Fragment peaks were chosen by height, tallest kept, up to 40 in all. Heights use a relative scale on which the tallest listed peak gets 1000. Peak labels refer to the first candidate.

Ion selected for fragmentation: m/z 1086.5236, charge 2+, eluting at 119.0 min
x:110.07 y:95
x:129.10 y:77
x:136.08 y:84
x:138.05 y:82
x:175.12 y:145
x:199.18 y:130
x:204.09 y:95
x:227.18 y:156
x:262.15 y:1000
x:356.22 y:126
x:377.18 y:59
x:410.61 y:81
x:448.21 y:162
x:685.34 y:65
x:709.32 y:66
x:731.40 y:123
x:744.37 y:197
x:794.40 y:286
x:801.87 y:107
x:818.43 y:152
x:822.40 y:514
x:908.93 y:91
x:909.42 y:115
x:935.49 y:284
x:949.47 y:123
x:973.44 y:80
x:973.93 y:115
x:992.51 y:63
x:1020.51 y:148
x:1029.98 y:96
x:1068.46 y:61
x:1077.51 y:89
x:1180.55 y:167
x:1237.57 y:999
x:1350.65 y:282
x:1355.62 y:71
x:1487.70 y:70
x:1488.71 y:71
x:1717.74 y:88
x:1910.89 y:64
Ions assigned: y1 (175.12) | y2 (262.15) | y3 (377.18) | y4 (448.21) | y7 (731.40) | y8 (818.43) | y9 (949.47) | y10 (1020.51) | y11 (1180.55) | y12 (1237.57) | y13 (1350.65) | y14 (1487.70) | y14++ (744.37) | y15++ (801.87) | y16 (1717.74) | y17++ (908.93) | y18++ (973.44) | y19++ (1029.98) | b2 (227.18) | b3 (356.22) | b6 (685.34) | b7 (822.40) | b8 (935.49) | b9 (992.51) | b18 (1910.89) | a2 (199.18) | a7 (794.40) | precursor-H2O++ (1077.51) | immonium H (110.07) | y14 isotope (1488.71)
Leading candidate: ILEVDDHIGC[Carbamidomethyl]AMSGLIADSR [99%]
PTMs: carbamidomethylation on C10; Molecular formula: C90H150N26O32S2; Calculated mass: 2171.0351 Da; Precursor mass error: -1.1 ppm; Bonds covered: 17 of 19; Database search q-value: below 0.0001; Residues whose order the peaks leave open: G14-I16

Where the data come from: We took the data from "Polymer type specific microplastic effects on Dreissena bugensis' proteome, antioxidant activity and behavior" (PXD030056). Source organism: Dreissena rostriformis bugensis. Cleaved with trypsin. Spectra from Q Exactive HF-X.